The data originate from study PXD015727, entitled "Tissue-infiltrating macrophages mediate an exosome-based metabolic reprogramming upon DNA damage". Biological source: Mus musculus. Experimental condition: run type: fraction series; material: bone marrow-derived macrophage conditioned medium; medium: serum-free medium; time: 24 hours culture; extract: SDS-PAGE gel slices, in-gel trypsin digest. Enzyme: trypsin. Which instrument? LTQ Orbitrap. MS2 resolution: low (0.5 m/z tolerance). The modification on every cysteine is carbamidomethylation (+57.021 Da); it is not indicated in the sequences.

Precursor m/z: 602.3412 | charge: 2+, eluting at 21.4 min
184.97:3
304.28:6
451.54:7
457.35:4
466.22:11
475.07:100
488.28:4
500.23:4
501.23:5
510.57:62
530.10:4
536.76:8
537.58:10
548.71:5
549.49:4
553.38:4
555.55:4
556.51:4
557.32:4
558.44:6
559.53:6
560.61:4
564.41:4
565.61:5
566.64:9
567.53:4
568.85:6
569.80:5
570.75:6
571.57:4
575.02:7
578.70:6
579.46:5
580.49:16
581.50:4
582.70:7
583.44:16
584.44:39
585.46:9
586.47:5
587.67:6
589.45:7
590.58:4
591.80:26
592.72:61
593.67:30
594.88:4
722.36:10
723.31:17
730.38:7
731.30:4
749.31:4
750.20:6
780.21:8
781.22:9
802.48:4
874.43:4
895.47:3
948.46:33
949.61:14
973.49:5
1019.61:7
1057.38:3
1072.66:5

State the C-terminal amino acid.
That is lysine (K).

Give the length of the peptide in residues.
The peptide is 12 residues long.

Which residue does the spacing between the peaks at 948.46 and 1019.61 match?
The residue matching the gap of 71.15 is alanine (A), residue mass 71.04.

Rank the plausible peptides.
1) ALAPEYAKAAAK, high, 99%

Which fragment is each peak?
184.97 -> b2; 475.07 -> y9 2+; 488.28 -> y5; 510.57 -> y10 2+; 566.64 -> y11 2+; 722.36 -> y7; 948.46 -> y9; 949.61 -> y9 13C; 1019.61 -> y10; 1057.38 -> b11

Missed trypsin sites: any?
Yes, 1; the enzyme did not cut after K8.

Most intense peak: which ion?
Peak at m/z 475.07, assigned y9 2+: the last 9 residues (PEYAKAAAK), charge 2+.